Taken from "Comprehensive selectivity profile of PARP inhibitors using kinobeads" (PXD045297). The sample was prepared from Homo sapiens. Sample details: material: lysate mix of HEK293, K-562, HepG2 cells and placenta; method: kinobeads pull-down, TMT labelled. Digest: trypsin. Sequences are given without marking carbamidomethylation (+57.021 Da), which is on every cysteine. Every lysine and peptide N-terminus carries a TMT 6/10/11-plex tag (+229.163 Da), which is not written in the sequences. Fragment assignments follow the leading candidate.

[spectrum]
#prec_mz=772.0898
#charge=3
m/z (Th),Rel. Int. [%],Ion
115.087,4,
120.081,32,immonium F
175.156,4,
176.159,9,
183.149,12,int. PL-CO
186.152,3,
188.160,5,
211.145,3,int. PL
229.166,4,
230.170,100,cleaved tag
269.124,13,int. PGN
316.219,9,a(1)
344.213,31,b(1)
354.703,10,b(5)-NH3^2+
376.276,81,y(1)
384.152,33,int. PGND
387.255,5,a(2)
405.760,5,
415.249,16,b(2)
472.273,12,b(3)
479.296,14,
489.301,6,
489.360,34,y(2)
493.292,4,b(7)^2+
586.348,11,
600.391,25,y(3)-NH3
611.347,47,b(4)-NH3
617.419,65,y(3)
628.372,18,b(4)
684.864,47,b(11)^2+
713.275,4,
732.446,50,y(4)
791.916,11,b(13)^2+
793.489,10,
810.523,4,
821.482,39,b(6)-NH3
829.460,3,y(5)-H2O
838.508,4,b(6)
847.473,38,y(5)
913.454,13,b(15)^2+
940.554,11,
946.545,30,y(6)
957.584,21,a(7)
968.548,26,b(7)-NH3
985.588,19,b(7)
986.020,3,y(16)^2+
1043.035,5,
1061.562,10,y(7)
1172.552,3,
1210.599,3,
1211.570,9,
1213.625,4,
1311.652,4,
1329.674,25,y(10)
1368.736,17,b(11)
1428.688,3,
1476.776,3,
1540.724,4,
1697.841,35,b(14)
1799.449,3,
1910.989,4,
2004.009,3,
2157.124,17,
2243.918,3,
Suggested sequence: NAGRPLFPGNDVDDQLK
Posterior probability: 99%
Other possibilities: none in contention
Modified residues: only the fixed ones
Monoisotopic mass: 2313.2483 Da
Precursor error: -0.3 ppm
Matched intensity: 85%
Bonds covered: 13 of 16
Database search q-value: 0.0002
Protein match: Cyclin-dependent kinase 5 (CDK5, Q00535)
Residues: 197-213
Neutral mass: 2313.248 Da
Specificity: one end was not made by the enzyme
Order not fixed by the main ion series: P5-L6, P8-N10